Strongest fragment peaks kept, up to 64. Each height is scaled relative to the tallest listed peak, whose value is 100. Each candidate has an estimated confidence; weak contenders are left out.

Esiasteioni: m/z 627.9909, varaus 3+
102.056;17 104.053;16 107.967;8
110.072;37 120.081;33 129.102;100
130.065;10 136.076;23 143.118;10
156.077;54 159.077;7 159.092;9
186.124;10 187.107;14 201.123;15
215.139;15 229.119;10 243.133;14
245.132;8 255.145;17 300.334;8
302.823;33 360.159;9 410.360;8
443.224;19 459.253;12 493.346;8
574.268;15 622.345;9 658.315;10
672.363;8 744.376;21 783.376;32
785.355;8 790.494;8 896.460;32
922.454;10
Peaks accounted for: y1 (156.077), y2 (255.145), y4 (443.224), y5 (574.268), y7 (744.376), b7 (783.376), b8 (896.460), internal TV (201.123), internal IE-CO (215.139), internal IE (243.133), internal LM (245.132), Imm-E (102.056), Imm-M (104.053), Imm-H (110.072), Imm-F (120.081)
Proposed sequence: VIHDNFGIIEGLMSTVH [0.90]
Monoisotopic mass: 1880.9455 Da
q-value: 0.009

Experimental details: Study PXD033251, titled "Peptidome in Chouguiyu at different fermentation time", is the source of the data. Derived from Siniperca chuatsi. Sample conditions: material: fermented fish (Chouguiyu); treatment: spontaneous fermentation; time: 8 days fermentation; extract: peptide extract (0.01 M HCl, ethanol deproteinised). These peptides were analyzed without prior protease digestion. Data were collected with HCD fragmentation on Q Exactive HF.